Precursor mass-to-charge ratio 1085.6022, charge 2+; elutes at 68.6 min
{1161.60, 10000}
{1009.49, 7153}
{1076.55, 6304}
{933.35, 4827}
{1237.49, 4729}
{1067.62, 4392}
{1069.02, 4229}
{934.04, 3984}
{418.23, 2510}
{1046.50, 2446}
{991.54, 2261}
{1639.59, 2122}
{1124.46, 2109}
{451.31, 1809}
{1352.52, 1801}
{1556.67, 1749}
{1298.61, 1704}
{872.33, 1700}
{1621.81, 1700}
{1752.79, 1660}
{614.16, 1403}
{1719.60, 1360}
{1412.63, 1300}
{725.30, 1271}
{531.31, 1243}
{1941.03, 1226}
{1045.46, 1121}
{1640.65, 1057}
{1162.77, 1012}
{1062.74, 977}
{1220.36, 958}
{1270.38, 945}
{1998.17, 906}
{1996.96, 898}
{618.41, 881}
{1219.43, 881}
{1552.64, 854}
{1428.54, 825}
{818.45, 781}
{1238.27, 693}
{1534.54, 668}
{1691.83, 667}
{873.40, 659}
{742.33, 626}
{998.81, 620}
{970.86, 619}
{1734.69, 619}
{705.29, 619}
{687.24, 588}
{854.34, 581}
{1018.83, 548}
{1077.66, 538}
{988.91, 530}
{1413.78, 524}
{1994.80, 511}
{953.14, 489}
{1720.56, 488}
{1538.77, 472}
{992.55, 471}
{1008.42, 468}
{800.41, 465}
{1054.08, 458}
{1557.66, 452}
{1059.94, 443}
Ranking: no reliable match
Neutral mass: 2169.190 Da

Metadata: Sample organism: Homo sapiens. Peptides were generated by digestion with trypsin. Instrument = Orbitrap Fusion Lumos; fragmentation = CID. Fragment m/z values are accurate only to about 0.5.